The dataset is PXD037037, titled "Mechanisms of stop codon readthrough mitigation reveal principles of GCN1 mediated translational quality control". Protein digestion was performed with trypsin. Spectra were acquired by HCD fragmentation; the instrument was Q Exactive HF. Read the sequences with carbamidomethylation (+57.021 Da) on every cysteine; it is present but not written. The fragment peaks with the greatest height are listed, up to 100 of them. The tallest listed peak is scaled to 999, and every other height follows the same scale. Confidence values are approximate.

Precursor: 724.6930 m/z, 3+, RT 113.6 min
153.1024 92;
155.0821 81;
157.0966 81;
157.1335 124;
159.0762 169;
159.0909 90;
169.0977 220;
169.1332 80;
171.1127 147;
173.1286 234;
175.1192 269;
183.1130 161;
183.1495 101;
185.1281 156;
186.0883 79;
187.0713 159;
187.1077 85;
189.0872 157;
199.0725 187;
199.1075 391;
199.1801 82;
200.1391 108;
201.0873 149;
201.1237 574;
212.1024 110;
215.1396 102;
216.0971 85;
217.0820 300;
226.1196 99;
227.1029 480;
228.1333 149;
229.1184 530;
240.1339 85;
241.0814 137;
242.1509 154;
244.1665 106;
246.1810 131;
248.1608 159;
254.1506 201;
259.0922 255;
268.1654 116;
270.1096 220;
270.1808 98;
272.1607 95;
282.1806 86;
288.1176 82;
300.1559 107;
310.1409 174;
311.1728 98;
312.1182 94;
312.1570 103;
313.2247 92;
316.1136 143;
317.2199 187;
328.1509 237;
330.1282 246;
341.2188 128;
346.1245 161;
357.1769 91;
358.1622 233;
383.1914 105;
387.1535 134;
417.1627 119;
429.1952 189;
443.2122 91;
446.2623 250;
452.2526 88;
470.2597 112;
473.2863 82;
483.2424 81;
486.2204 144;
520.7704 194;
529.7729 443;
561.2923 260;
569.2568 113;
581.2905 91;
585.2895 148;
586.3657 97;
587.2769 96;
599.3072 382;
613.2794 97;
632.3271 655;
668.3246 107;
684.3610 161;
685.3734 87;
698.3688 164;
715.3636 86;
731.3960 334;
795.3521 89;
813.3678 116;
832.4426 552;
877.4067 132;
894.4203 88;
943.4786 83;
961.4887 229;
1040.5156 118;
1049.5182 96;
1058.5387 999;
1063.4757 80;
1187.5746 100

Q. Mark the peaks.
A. 246.18 y2+ +VK; 317.22 y3+ +A; 446.26 y4+ +E; 561.29 y5+ +D; 632.33 y6+ +A; 731.40 y7+ +V; 832.44 y8+ +T; 961.49 y9+ +E; 1058.54 y10+ +P; 529.77 y10++; 1187.57 y11+ +E; 229.12 b2+ +VE; 358.16 b3+ +E; 429.20 b4+ +A; 599.31 b6+ +LG; 698.37 b7+ +V; 943.48 y9-H2O+; 1040.52 y10-H2O+; 520.77 y10-H2O++; 585.29 y11-H2O++; 581.29 b6-H2O+; 201.12 a2+; 228.13 int(GVA); 242.15 int(ALG); 254.15 int(TVA-H2O); 270.11 int(ASE-H2O); 270.18 int(LGV); 272.16 int(TVA); 288.12 int(ASE); 300.16 int(EAV); 310.14 int(PET-H2O); 312.12 int(EEA-H2O); 316.11 int(ADE); 328.15 int(PET); 330.13 int(EEA); 341.22 int(ALGV); 346.12 int(SEE); 387.15 int(ADEA); 417.16 int(ASEE); 443.21 int(EEAL)

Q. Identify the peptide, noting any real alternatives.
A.
- VEEALGVASEEPETVADEAVK (98%)

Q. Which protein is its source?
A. Tetratricopeptide SHNi-TPR domain-containing protein (nasp-2, O17687, Caenorhabditis elegans), residues 240 to 260.

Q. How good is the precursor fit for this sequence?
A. Calculated m/z: 724.6900; error: +4.2 ppm.

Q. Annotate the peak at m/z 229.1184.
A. The ion observed at m/z 229.1184 is b2+. It represents the first 2 residues (VE), charge 1+.

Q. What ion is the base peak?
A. The signal at m/z 1058.5387 is annotated y10+: the last 10 residues (PETVADEAVK), charge 1+.